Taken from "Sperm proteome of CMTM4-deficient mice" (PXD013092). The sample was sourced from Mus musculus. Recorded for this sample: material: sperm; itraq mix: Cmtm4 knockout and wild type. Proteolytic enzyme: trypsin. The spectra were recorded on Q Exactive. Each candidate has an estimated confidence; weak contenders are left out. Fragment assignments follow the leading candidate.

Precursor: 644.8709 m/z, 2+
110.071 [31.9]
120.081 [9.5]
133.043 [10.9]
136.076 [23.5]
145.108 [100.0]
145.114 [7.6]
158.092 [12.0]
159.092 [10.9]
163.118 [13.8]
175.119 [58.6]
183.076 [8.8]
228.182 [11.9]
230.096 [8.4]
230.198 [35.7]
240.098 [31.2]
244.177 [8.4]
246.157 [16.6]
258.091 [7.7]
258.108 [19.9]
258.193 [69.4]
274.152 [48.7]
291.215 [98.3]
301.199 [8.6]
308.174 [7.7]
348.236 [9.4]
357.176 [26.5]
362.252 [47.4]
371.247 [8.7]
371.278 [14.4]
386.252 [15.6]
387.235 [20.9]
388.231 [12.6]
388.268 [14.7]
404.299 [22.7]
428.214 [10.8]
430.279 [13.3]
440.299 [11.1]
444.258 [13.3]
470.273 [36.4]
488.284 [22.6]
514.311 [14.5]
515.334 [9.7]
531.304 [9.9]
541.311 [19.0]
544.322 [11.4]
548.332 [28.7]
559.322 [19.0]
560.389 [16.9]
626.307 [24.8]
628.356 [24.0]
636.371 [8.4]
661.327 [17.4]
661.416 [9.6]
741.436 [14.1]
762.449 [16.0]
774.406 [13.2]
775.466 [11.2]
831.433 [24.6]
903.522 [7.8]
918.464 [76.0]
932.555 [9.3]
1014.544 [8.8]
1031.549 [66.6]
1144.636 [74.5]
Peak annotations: whole tag at 145.108, y1-NH3 at 158.092, y1 at 175.119, a1 at 230.198, b1 at 258.193, b2 at 371.278, y3 at 388.231, b3-H2O at 440.299, b4 at 515.334, y6 at 661.327, y7 at 774.406, y8 at 831.433, y9 at 918.464, y10 at 1031.549
Best candidate: [iTRAQ4plex]-LISGLGSENVR
ID confidence: 0.99
Modified residues: an iTRAQ 4-plex tag on the N-terminus
Elemental formula: C52[13C]3H97N16[15N]O18
Theoretical neutral mass: 1287.7268 Da
Intensity explained: 35%
From protein: Dynein, axonemal, heavy chain 10 (Dnah10, D3YYQ8)
Residues: 3443-3453